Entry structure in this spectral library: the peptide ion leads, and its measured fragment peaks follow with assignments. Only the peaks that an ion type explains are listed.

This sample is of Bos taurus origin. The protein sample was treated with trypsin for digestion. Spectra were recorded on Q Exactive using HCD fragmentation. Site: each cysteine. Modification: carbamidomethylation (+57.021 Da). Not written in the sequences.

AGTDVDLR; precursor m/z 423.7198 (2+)
| 175.119 | 0.44 | (y1),
| 212.103 | 0.18 | (b3-H2O),
| 230.114 | 0.25 | (b3),
| 288.203 | 1.00 | (y2),
| 379.196 | 0.38 | (y7-H2O^2),
| 403.230 | 0.29 | (y3),
| 414.716 | 0.11 | (parent-H2O^2),
| 502.299 | 0.26 | (y4),
| 718.373 | 0.12 | (y6),
| 775.395 | 0.17 | (y7)
Probability correct: 99%

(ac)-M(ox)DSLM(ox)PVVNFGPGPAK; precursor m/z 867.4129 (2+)
| 147.113 | 0.13 | (y1),
| 190.053 | 0.21 | (b1),
| 374.102 | 0.29 | (b3-H2O),
| 392.112 | 0.22 | (b3),
| 469.276 | 0.12 | (y5),
| 487.184 | 0.36 | (b4-H2O),
| 505.194 | 0.22 | (b4),
| 526.297 | 0.16 | (y6),
| 652.235 | 0.10 | (b5),
| 787.408 | 0.20 | (y8),
| 886.481 | 0.11 | (y9),
| 1082.600 | 1.00 | (y11),
| 1229.638 | 0.18 | (y12)
Probability correct: 99%

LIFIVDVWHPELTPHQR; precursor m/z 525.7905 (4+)
| 159.091 | 0.10 | (imm W),
| 175.119 | 0.04 | (y1),
| 185.165 | 0.11 | (int. IV-CO),
| 187.107 | 0.07 | (int. VD-CO),
| 199.180 | 0.90 | (a2),
| 213.160 | 0.04 | (int. IV),
| 215.102 | 0.05 | (int. VD),
| 227.175 | 0.33 | (b2),
| 233.165 | 0.97 | (int. IF-CO),
| 261.160 | 0.32 | (int. IF),
| 269.148 | 0.06 | (y4^2),
| 296.152 | 0.03 | (int. WH-CO),
| 314.171 | 0.06 | (int. VDV),
| 324.145 | 0.11 | (int. WH),
| 374.244 | 0.05 | (b3),
| 423.210 | 0.08 | (y3-NH3),
| 489.260 | 0.13 | (y8^2),
| 500.253 | 0.04 | (int. VDVW),
| 537.288 | 0.19 | (y4),
| 538.242 | 0.07 | (int. DVWH),
| 548.783 | 0.09 | (y9-H2O^2),
| 557.791 | 0.24 | (y9^2),
| 650.829 | 0.11 | (y10^2),
| 700.363 | 0.12 | (y11^2),
| 749.367 | 0.05 | (y12-NH3^2),
| 751.413 | 0.10 | (y6),
| 757.878 | 0.37 | (y12^2),
| 807.413 | 0.65 | (y13^2),
| 863.951 | 0.12 | (y14^2),
| 880.460 | 0.06 | (y7),
| 977.515 | 1.00 | (y8),
| 1114.573 | 0.10 | (y9)
Probability correct: 99%